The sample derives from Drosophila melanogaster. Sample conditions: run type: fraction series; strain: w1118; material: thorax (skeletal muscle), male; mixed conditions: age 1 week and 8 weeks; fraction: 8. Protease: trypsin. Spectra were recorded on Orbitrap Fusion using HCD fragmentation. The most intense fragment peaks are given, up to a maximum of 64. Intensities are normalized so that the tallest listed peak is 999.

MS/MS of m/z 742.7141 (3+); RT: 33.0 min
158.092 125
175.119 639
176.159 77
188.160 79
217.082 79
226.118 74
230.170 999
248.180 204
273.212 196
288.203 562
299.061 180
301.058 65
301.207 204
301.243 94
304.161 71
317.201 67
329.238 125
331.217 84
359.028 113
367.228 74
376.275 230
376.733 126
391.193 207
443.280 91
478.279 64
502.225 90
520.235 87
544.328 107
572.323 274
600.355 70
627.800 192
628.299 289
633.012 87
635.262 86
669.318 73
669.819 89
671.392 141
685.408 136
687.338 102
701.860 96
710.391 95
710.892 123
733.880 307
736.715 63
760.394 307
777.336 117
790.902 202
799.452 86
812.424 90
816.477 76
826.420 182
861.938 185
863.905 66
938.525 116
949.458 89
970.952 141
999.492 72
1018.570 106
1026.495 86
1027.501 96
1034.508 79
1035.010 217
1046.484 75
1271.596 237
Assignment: [+229.1629]-VNELNRPQNGDNAALSER - 0.90
Molecular formula: C88[13C]4H153N30[15N]O33; Theoretical neutral mass: 2225.1352 Da; Protein: RH45712p (dokb, Q9VU75); Order not shown by the fragments: P7-Q8, N9-D11
Peak assignments: 175.12 -> y1 +R | 304.16 -> y2 +E | 391.19 -> y3 +S | 760.39 -> y7 | 1046.48 -> y10 +NGD | 1271.60 -> y12 +PQ | 949.46 -> y17^2 | 329.24 -> b1 +[+229.1629]-V | 443.28 -> b2 +N | 572.32 -> b3 +E | 685.41 -> b4 +L | 799.45 -> b5 +N | 478.28 -> b6^2 +R | 733.88 -> b11^2 | 790.90 -> b12^2 +N | 826.42 -> b13^2 +A | 861.94 -> b14^2 +A | 158.09 -> y1-NH3 | 938.53 -> b6-NH3 | 301.24 -> a1 | 544.33 -> a3 | 736.72 -> prec-H2O^3 | 230.17 -> intact tag